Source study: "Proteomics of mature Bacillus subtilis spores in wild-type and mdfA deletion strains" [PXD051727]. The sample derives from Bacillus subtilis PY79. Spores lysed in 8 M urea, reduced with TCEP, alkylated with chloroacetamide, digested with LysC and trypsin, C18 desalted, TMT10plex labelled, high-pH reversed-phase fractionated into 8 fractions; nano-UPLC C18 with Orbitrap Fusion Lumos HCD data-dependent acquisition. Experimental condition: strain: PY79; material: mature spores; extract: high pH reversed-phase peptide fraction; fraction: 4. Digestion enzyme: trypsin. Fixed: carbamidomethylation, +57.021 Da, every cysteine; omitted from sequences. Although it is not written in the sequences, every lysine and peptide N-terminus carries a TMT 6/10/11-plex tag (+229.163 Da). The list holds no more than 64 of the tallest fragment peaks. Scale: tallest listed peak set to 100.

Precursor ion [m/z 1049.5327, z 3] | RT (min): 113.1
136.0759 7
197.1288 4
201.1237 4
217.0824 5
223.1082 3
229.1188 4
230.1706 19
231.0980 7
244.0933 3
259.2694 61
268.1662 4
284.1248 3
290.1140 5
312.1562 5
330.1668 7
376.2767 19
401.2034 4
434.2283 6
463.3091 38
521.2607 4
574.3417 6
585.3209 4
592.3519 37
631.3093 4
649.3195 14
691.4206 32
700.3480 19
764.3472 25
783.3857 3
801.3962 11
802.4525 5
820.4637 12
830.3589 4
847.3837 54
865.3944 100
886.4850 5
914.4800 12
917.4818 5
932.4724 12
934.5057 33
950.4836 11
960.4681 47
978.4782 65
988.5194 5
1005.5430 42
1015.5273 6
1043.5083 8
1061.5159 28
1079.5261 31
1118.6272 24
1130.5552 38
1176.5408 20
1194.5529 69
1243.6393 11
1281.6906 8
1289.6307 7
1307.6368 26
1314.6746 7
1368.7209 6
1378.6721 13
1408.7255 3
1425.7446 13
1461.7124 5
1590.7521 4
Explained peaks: y1 376.2767; y2 463.3091; y3 592.3519; y4 691.4206; y5 820.4637; y6 934.5057; y7 1005.5430; y8 1118.6272; y9 1281.6906; y10 1368.7209; y11 1425.7446; b2 434.2283; b3 521.2607; b4 649.3195; b5 764.3472; b6 865.3944; b7 978.4782; b8 1079.5261; b9 1194.5529; b10 1307.6368; b11 1378.6721; y3-H2O 574.3417; y5-H2O 802.4525; y6-NH3 917.4818; y7-NH3 988.5194; y11-NH3 1408.7255; b4-CH4SO 585.3209; b4-H2O 631.3093; b5-CH4SO 700.3480; b6-CH4SO 801.3962; b6-H2O 847.3837; b7-CH4SO 914.4800; b7-H2O 960.4681; b8-CH4SO 1015.5273; b8-H2O 1061.5159; b9-CH4SO 1130.5552; b9-H2O 1176.5408; b10-CH4SO 1243.6393; b10-H2O 1289.6307; b11-CH4SO 1314.6746; b12-H2O 1461.7124; b13-H2O 1590.7521; a7 950.4836; internal DL-CO 201.1237; internal DT 217.0824; internal DL 229.1188; internal TE 231.0980; internal QD 244.0933; internal DTI-H2O 312.1562; internal DTI 330.1668; internal TDLA 401.2034; immonium Y 136.0759; tag ion 230.1706
Suggested sequence: GM[Oxidation]SQDTITDLATEIGSYLANEVESK
Match confidence: 0.99
Formula: C128[13C]8H222N30[15N]2O50S | Theoretical neutral mass: 3145.5742 Da | Error: +0.6 ppm | Explained intensity: 90% | Cleavages seen: 21 of 24 | Organism: Bacillus subtilis | Measured neutral mass: 3145.576 Da | Residues the ladder does not order: G1-M2, T12-I14